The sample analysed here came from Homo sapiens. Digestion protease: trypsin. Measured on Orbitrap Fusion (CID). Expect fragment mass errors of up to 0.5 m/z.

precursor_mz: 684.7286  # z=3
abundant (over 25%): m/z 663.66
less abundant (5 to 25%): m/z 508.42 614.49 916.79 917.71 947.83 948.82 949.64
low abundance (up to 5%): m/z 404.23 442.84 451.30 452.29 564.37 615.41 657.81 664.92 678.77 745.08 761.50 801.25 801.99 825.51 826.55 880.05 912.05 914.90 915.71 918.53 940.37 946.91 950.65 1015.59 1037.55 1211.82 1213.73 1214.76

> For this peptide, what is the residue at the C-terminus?
K, that is, lysine.

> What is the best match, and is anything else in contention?
* [TMTpro]-FK[TMTpro]MPDM[Oxidation]NIK[TMTpro] (confidence 99%)

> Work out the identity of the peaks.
{"y_1": 451.30, "b_3++": 508.42, "b_5++": 614.49, "y_4": 825.51, "y_4 13C": 826.55, "b_3": 1015.59, "y_6": 1037.55}

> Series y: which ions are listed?
y1, y4 and y6.

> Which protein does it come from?
Neuroblast differentiation-associated protein AHNAK (AHNAK, Q09666), residues 3531 to 3539.